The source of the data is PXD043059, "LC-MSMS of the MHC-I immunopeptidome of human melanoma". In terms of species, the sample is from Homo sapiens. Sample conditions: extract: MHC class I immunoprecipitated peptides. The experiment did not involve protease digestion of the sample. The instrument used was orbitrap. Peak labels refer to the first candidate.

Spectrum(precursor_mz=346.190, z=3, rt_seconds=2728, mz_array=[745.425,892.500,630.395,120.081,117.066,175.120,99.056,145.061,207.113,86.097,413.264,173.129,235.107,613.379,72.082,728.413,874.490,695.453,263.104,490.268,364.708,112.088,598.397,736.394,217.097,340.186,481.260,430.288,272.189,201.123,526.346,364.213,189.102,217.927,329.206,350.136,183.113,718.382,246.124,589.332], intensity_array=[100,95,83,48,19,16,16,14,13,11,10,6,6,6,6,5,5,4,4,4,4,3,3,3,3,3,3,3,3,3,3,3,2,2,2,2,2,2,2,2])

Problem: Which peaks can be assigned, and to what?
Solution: {"y1 +R": 175.12, "y3 +VR": 430.29, "y4^2 +I": 272.19, "y5 +S": 630.40, "y6 +D": 745.43, "y7 +F": 892.50, "y8^2 +S": 490.27, "b2 +GS": 145.06, "y3-17": 413.26, "y4-17": 526.35, "y5-17": 613.38, "y6-17": 728.41, "y6-18^2": 364.21, "y6-17^2": 364.71, "y7-18": 874.49, "y8-18^2": 481.26, "a2": 117.07, "prec-18^3": 340.19, "int SI-28": 173.13, "int SI-18": 183.11, "int SI": 201.12, "int SF-28": 207.11, "int SF-18": 217.10, "int SF": 235.11, "int FD": 263.10, "int SFD": 350.14, "imm. V": 72.08, "imm. L/I": 86.10, "imm. R-17": 112.09, "imm. F": 120.08}

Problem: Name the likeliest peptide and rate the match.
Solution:
- GSFDSIVRR (prob. 0.99)

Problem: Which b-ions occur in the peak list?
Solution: b2.

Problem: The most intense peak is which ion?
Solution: At m/z 745.425 the ion is y6, which denotes the last 6 residues (DSIVRR), charge 1+.

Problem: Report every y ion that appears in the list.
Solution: y1, y3, y4, y5, y6, y7 and y8.